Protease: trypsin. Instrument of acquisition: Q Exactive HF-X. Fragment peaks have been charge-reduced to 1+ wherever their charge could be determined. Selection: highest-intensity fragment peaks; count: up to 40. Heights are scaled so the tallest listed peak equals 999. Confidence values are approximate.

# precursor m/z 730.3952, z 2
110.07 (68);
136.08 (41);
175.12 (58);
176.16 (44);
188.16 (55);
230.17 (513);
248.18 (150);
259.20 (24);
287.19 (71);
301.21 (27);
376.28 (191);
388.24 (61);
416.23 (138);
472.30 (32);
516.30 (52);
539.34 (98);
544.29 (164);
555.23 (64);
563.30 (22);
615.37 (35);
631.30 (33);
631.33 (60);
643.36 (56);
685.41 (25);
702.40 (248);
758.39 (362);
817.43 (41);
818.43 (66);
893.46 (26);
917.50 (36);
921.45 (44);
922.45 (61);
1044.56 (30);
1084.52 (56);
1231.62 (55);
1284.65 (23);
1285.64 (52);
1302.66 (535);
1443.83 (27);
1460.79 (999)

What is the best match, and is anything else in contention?
- [TMT6plex]-GLDQDYYK[TMT6plex] [secure, 99%]

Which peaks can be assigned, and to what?
136.08 imm Y
230.17 intact tag
259.20 a1
287.19 b1
376.28 y1
539.34 y2
615.37 a4
643.36 b4
702.40 y3
758.39 b5
817.43 y4
893.46 a6
921.45 b6
1084.52 b7

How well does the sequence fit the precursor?
By calculation the m/z is 730.3953, which means an error of -0.1 ppm.

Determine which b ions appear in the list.
b1, b4, b5, b6 and b7.

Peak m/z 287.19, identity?
That peak, m/z 287.19, is b1: the first residue (G), charge 1+.